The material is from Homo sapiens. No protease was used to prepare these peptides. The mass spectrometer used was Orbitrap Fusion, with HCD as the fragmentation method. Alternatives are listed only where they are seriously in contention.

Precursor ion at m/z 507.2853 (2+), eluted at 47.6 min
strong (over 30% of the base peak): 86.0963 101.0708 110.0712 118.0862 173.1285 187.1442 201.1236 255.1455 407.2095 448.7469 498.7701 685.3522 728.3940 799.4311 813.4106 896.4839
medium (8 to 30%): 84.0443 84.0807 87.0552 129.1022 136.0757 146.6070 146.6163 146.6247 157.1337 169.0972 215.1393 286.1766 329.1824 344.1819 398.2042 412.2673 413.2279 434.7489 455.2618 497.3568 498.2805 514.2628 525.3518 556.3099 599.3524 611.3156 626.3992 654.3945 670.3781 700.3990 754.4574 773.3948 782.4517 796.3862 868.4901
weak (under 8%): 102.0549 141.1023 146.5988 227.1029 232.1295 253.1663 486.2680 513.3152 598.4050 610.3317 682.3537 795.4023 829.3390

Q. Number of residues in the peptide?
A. 9 amino acid residues.

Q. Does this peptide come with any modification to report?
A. None.

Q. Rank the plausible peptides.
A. TILRDEPAV
Estimated probability: 0.98

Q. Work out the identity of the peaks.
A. 84.04 [immonium E-H2O]; 86.10 [immonium L/I]; 102.05 [immonium E]; 118.09 [y1]; 187.14 [a2]; 215.14 [b2]; 286.18 [y3]; 413.23 [b7++]; 448.75 [b8++]; 498.28 [p-H2O++]; 498.77 [p-NH3++]; 514.26 [internal LRDE]; 599.35 [b5]; 700.40 [a6]; 728.39 [b6]; 799.43 [y7]; 868.49 [a8]; 896.48 [b8]
Probably co-isolated: RLAALEQNV [z=2] - 232.13 [y2]; 412.27 [b4]; 525.35 [b5]; 654.39 [b6]; 782.45 [b7]